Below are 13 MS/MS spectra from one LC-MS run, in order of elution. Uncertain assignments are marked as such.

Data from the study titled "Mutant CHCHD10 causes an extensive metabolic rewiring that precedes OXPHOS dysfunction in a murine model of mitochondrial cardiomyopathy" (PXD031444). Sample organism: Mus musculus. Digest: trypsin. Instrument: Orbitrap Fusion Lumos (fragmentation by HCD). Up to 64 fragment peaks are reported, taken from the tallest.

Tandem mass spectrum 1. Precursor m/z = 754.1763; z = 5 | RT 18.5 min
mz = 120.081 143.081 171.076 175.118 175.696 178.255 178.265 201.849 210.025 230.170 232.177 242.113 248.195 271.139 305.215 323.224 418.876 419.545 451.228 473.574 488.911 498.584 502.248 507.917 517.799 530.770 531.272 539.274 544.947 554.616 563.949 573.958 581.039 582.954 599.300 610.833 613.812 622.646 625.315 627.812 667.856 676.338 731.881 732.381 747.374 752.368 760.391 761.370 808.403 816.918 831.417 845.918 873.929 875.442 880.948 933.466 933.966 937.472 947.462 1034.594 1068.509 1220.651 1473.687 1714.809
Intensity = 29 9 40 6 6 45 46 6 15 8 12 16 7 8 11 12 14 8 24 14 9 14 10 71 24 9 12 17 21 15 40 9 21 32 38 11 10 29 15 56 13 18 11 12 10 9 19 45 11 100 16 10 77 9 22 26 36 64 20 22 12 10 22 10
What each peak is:
  175.118 y1
  1034.594 y7
  517.799 y7 2+
  1220.651 y9
  610.833 y9 2+
  667.856 y10 2+
  731.881 y11 2+
  760.391 y12 2+
  816.918 y13 2+
  544.947 y13 3+
  880.948 y15 2+
  937.472 y16 2+
  625.315 y16 3+
  530.770 b8 2+
  599.300 b9 2+
  627.812 b10 2+
  418.876 b10 3+
  676.338 b11 2+
  451.228 b11 3+
  488.911 b12 3+
  761.370 b13 2+
  507.917 b13 3+
  563.949 b15 3+
  873.929 b16 2+
  582.954 b16 3+
  947.462 b17 2+
  808.403 y13-NH3 2+
  752.368 b13-H2O 2+
  143.081 int. GP(ox)-CO
  171.076 int. GP(ox)
  242.113 int. P(ox)GA
  120.081 immonium F
  305.215 tag ion
  531.272 b8 2+ 13C
  732.381 y11 2+ 13C
Top hit: (tmtpro)-GGP(ox)GERGEHGPP(ox)GPAGFP(ox)GAP(ox)GQNGEP(ox)GAK(tmtpro)GER
P(correct): 65%
Alternative assignments: something unlisted (35%)

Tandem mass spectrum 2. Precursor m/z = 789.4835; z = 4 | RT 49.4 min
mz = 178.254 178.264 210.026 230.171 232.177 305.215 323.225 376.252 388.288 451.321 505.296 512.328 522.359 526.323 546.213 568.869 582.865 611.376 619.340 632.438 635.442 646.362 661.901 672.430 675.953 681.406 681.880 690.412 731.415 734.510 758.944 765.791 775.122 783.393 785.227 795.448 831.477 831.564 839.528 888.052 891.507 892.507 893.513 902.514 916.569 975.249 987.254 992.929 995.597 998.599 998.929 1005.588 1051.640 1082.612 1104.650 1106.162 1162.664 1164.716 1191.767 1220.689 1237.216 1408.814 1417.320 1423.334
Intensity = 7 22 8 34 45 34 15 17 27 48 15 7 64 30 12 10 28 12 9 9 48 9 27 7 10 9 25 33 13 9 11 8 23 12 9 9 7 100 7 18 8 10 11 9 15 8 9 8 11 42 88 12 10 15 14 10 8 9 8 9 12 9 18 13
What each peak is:
  451.321 y1
  522.359 y2
  635.442 y3
  734.510 y4
  831.564 y5
  632.438 y6 2+
  675.953 y7 2+
  839.528 y10 2+
  888.052 y11 2+
  916.569 y12 2+
  995.597 y14 2+
  376.252 b1
  505.296 b2
  619.340 b3
  1051.640 b4
  526.323 b4 2+
  1164.716 b5
  582.865 b5 2+
  611.376 b6 2+
  661.901 b7 2+
  690.412 b8 2+
  902.514 b12 2+
  775.122 b14 3+
  681.406 b8-H2O 2+
  893.513 b12-H2O 2+
  305.215 tag ion
Top hit: (tmtpro)-AENK(tmtpro)IGTGPPTESK(tmtpro)PVIAK(tmtpro) at M+1
P(correct): 99%
Alternative assignments: nothing close
Calculated monoisotopic mass: 3152.8915 Da
Matched intensity: 51%

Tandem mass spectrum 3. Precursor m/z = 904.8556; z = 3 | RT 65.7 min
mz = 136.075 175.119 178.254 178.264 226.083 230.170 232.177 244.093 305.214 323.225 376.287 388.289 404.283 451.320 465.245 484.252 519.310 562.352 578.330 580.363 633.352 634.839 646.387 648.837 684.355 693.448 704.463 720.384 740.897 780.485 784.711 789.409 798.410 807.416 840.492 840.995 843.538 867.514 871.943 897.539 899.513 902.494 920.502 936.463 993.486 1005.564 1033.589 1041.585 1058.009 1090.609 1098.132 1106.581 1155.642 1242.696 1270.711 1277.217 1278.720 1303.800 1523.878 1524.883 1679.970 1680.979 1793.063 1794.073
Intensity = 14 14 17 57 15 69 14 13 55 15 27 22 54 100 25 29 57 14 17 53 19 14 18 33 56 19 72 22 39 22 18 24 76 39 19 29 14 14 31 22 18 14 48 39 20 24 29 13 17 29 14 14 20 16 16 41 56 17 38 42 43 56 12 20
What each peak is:
  451.320 y1
  704.463 y4
  1303.800 y9
  1523.878 y11
  1679.970 y13
  840.492 y13 2+
  1793.063 y14
  404.283 b1
  519.310 b2
  633.352 b3
  720.384 b4
  807.416 b5
  920.502 b6
  1033.589 b7
  1090.609 b8
  843.538 y5-NH3
  789.409 b5-H2O
  902.494 b6-H2O
  376.287 a1
  136.075 immonium Y
  305.214 tag ion
  840.995 y13 2+ 13C
  1524.883 y11 13C
  1680.979 y13 13C
  1794.073 y14 13C
Top hit: (tmtpro)-VN(deam)NSSLIGVGYTQTLRPGVK(tmtpro)
P(correct): 95%
Alternative assignments: nothing close
Calculated monoisotopic mass: 2711.5467 Da
Precursor mass error: -0.6 ppm
Matched intensity: 46%

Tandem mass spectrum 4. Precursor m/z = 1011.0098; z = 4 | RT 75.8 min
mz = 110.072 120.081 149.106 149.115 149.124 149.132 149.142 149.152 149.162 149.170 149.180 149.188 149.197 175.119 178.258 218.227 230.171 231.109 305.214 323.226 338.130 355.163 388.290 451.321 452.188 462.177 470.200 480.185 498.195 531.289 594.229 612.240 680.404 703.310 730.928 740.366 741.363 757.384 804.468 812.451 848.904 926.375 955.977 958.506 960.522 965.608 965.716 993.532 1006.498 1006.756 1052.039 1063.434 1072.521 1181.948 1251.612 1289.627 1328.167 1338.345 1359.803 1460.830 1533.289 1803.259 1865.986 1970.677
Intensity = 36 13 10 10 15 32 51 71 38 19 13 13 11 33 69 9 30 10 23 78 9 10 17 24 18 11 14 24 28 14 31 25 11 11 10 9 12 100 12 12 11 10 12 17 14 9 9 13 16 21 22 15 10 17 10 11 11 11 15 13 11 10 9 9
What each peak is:
  175.119 y1
  531.289 y4
  757.384 y6
  1359.803 y9
  680.404 y9 2+
  1460.830 y10
  730.928 y10 2+
  804.468 y11 2+
  1052.039 y15 2+
  848.904 b12 2+
  740.366 y6-NH3
  1328.167 y20-H2O 2+
  1006.498 precursor-NH3 4+
  355.163 int. PEQ
  110.072 immonium H
  120.081 immonium F
  305.214 tag ion
  741.363 y6-NH3 13C
  1006.756 precursor-NH3 4+ 13C
Top hit: (tmtpro)-EGSSHNWQHITDQIGMFC(cam)FTGLK(tmtpro)PEQVER at M+1
P(correct): 85%
Alternative assignments: something unlisted (15%)
Calculated monoisotopic mass: 4038.9966 Da
Matched intensity: 30%

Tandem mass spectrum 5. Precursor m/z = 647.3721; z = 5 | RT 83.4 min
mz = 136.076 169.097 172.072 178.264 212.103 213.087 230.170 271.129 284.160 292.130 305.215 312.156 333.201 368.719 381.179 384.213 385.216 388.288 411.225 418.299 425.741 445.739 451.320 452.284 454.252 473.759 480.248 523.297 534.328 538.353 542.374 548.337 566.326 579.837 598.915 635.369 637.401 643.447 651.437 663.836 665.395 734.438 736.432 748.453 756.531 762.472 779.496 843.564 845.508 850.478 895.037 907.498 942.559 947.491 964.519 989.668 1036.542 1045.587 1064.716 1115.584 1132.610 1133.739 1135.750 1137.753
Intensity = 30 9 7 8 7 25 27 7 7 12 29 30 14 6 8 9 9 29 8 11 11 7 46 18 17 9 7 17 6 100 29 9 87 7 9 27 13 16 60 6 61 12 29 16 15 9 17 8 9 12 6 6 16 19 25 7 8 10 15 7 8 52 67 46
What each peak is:
  451.320 y1
  538.353 y2
  651.437 y3
  779.496 y4
  942.559 y5
  845.508 y9 2+
  895.037 y10 2+
  452.284 b1
  566.326 b2
  665.395 b3
  736.432 b4
  850.478 b5
  907.498 b6
  964.519 b7
  1132.610 b9
  762.472 y4-NH3
  947.491 b7-NH3
  1115.584 b9-NH3
  637.401 a3
  169.097 int. PA
  172.072 int. NG
  212.103 int. GGP
  213.087 int. PD
  292.130 int. YQ
  312.156 int. PDV
  381.179 int. PAPD
  411.225 int. PDVV
  480.248 int. PAPDV
  548.337 int. DK(tmtpro)
  635.369 int. SDK(tmtpro)
  734.438 int. VSDK(tmtpro)
  748.453 int. SDK(tmtpro)I
  136.076 immonium Y
  305.215 tag ion
Top hit: (tmtpro)-FNVANGGPAPDVVSDK(tmtpro)IYQISK(tmtpro) at M+1
P(correct): 99%
Alternative assignments: nothing close
Calculated monoisotopic mass: 3230.8121 Da
Matched intensity: 62%

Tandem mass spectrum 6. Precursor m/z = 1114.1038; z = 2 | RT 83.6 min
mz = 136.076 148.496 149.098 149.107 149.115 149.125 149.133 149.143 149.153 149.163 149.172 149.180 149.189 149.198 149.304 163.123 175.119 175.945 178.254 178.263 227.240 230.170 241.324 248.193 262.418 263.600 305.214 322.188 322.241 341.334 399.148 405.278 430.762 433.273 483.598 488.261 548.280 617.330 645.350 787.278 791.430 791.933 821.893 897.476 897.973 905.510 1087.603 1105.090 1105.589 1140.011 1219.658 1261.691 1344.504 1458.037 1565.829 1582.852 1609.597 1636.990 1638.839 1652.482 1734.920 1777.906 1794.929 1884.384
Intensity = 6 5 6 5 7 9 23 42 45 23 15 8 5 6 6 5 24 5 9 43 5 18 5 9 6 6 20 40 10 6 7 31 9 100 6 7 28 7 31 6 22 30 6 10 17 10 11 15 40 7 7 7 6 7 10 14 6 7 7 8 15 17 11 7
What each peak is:
  175.119 y1
  322.188 y2
  548.280 y4
  1087.603 y10
  791.430 y14 2+
  897.476 y16 2+
  433.273 b1
  645.350 b3
  905.510 b5
  405.278 a1
  1105.090 precursor-NH3 2+
  305.214 tag ion
  791.933 y14 2+ 13C
  897.973 y16 2+ 13C
  1105.589 precursor-NH3 2+ 13C
Top hit: (tmtpro)-QPDFISFGLVGGRPEFR at M+1
P(correct): 70%
Alternative assignments: something unlisted (30%)

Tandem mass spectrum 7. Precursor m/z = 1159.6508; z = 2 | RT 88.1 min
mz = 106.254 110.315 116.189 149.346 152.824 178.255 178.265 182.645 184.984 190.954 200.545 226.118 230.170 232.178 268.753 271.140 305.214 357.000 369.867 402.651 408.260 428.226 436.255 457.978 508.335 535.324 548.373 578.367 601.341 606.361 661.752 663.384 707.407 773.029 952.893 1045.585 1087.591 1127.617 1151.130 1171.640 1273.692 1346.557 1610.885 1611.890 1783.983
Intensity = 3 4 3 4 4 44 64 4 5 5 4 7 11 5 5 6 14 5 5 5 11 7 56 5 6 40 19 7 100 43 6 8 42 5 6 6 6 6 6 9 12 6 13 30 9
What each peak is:
  601.341 y6
  1171.640 y12
  1610.885 y16
  436.255 b1
  535.324 b2
  606.361 b3
  707.407 b4
  428.226 y4-NH3
  408.260 a1
  578.367 a3
  226.118 int. PQ
  271.140 int. GVN
  305.214 tag ion
  1611.890 y16 13C
Top hit: (tmtpro)-MVATPQITAGTILDGVNVGR at M+1
P(correct): 90%
Alternative assignments: nothing close
Calculated monoisotopic mass: 2316.2796 Da
Matched intensity: 57%

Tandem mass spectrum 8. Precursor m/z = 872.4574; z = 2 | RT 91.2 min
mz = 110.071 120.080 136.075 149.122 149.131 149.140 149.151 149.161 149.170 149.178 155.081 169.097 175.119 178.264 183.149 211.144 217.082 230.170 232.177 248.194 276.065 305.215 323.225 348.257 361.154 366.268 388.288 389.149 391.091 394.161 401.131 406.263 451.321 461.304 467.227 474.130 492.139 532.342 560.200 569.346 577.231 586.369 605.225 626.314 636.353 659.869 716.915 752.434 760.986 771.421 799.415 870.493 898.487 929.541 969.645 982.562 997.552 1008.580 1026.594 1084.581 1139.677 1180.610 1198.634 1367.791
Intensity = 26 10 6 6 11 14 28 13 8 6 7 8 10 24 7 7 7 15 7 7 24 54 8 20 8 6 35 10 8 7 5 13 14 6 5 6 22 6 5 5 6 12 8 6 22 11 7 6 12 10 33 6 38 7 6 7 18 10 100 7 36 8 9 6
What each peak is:
  175.119 y1
  586.369 y5
  929.541 y8
  1026.594 y9
  1139.677 y10
  1367.791 y12
  217.082 b2
  492.139 b4
  605.225 b5
  569.346 y5-NH3
  1008.580 y9-H2O
  474.130 b4-H2O
  577.231 a5
  389.149 int. C(cam)DI
  391.091 int. DC(cam)D
  626.314 int. PTIENA
Top hit: TDC(cam)DILPTIENAIIR
P(correct): 90%
Alternative assignments: nothing close
Calculated monoisotopic mass: 1742.8873 Da
Precursor mass error: +7.4 ppm
Matched intensity: 29%

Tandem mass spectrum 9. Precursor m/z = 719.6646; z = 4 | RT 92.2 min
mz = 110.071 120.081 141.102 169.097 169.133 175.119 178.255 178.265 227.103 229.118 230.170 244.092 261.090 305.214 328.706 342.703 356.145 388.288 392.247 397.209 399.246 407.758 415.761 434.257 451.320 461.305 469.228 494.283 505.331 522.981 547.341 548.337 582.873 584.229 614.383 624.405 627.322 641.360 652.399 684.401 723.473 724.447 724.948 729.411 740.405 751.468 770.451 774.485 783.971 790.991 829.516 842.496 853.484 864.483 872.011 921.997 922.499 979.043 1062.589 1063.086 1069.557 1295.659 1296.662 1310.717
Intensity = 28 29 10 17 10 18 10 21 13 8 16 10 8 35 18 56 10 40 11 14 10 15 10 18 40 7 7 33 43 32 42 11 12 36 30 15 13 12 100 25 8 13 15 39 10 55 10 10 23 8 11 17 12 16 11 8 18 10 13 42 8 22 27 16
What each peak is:
  175.119 y1
  627.322 y5
  740.405 y6
  853.484 y7
  1069.557 y9
  1295.659 y11
  864.483 y12 2+
  921.997 y13 2+
  1062.589 y16 2+
  392.247 b1
  505.331 b2
  652.399 b3
  751.468 b4
  624.405 a3
  723.473 a4
  397.209 int. PALD
  829.516 int. PALDK(tmtpro)
  110.071 immonium H
  120.081 immonium F
  305.214 tag ion
  922.499 y13 2+ 13C
  1063.086 y16 2+ 13C
  1296.662 y11 13C
Top hit: (tmtpro)-SLFVPALDK(tmtpro)PETDLLSHLDR at M+1
P(correct): 99%
Alternative assignments: nothing close
Calculated monoisotopic mass: 2873.6148 Da
Matched intensity: 42%

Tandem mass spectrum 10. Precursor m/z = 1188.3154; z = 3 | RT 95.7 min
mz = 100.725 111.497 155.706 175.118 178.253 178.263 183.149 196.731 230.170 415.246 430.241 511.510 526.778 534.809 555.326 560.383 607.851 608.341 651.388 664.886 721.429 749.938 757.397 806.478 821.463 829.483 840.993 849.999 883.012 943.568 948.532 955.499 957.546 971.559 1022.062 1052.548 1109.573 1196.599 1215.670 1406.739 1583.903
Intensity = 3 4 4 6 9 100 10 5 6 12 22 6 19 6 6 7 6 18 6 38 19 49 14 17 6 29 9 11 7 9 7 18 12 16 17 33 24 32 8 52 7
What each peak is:
  175.118 y1
  430.241 y4
  757.397 y8
  955.499 y10
  1052.548 y11
  526.778 y11 2+
  1109.573 y12
  1196.599 y13
  1406.739 y15
  560.383 b2
  829.483 b5
  415.246 b5 2+
  971.559 b7
  534.809 b8 2+
  1215.670 b9
  608.341 b9 2+
  664.886 b10 2+
  721.429 b11 2+
  749.938 b12 2+
  806.478 b13 2+
  849.999 b14 2+
  957.546 b16 2+
  1022.062 b17 2+
  840.993 b14-H2O 2+
  948.532 b16-H2O 2+
  943.568 a7
Top hit: (tmtpro)-VRGPDAAPFLLGLSTNELPLSGPPTGAAQPSAR at M+1
P(correct): 99%
Alternative assignments: nothing close
Calculated monoisotopic mass: 3560.9276 Da
Matched intensity: 73%

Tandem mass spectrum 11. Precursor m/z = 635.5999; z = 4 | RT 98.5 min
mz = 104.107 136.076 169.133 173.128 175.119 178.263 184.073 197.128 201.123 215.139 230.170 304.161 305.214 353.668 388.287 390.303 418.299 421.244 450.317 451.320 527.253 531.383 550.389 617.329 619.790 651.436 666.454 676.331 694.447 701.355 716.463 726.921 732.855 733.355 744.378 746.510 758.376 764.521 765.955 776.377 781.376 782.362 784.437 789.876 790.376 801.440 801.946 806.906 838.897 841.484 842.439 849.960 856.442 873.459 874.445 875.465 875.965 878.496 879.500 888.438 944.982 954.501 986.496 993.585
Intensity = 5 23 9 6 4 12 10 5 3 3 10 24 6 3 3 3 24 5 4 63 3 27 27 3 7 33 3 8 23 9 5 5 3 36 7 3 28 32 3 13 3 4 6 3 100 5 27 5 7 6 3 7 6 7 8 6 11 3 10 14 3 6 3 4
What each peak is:
  451.320 y1
  550.389 y2
  651.436 y3
  764.521 y4
  726.921 y10 2+
  784.437 y11 2+
  849.960 y12 2+
  418.299 b1
  531.383 b2
  694.447 b3
  841.484 b4
  746.510 y4-H2O
  390.303 a1
  666.454 a3
  136.076 immonium Y
  305.214 tag ion
Top hit: (tmtpro)-ILYM(ox)MDEINNPVLTVK(tmtpro) and a sodium ion in place of a proton (+21.982 Da), position not fixed by the fragments
P(correct): 90%
Alternative assignments: nothing close

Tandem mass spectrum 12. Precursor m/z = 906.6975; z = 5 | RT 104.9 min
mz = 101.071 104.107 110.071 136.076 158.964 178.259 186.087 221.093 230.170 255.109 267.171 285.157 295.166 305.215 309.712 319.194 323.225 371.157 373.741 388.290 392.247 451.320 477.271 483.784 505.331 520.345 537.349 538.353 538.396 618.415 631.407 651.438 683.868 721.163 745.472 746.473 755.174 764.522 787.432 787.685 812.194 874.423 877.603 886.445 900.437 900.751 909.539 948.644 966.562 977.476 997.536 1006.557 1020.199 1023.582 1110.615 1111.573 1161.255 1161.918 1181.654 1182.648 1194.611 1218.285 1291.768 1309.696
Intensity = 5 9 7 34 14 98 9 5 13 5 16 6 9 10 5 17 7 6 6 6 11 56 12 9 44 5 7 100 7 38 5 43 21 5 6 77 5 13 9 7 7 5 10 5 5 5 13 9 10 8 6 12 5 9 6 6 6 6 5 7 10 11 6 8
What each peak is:
  451.320 y1
  538.353 y2
  651.438 y3
  764.522 y4
  877.603 y5
  948.644 y6
  392.247 b1
  505.331 b2
  618.415 b3
  746.473 b4
  909.539 b5
  966.562 b6
  1023.582 b7
  1110.615 b8
  1181.654 b9
  1161.255 b31 3+
  520.345 y2-H2O
  1006.557 b7-NH3
  186.087 int. AN
  221.093 int. YG
  285.157 int. VQG
  101.071 immonium Q
  110.071 immonium H
  136.076 immonium Y
  305.215 tag ion
  1182.648 b9 13C
Top hit: (tmtpro)-SLLQYGGSANAESVQGVTPLHLAAQEGHTEMVALLLSK(tmtpro) at M+1
P(correct): 90%
Alternative assignments: nothing close
Calculated monoisotopic mass: 4527.4292 Da
Matched intensity: 58%

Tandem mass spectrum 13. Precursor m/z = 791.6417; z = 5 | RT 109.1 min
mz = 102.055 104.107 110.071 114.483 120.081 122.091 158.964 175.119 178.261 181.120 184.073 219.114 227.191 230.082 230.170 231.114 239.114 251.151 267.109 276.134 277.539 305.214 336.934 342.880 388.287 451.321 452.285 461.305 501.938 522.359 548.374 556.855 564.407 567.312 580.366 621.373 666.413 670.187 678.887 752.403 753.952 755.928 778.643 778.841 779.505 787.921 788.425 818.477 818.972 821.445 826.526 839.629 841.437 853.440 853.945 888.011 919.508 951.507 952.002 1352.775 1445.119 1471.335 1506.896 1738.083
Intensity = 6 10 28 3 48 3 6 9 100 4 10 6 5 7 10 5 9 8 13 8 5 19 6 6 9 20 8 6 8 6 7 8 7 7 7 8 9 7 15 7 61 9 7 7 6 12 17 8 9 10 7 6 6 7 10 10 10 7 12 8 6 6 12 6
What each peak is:
  175.119 y1
  1506.896 y10
  753.952 y10 2+
  818.477 y11 2+
  452.285 b1
  567.312 b2
  556.855 b4 2+
  621.373 b5 2+
  678.887 b6 2+
  752.403 b7 2+
  787.921 b8 2+
  853.440 b9 2+
  951.507 b11-H2O 2+
  952.002 b11-NH3 2+
  102.055 immonium E
  110.071 immonium H
  120.081 immonium F
  305.214 tag ion
  788.425 b8 2+ 13C
  818.972 y11 2+ 13C
  853.945 b9 2+ 13C
Top hit: (tmtpro)-FDK(tmtpro)IEDM(ox)AMLTFLHEPAVLYNLK(tmtpro)ER at M+2
P(correct): 90%
Alternative assignments: nothing close
Calculated monoisotopic mass: 3951.1460 Da
Matched intensity: 44%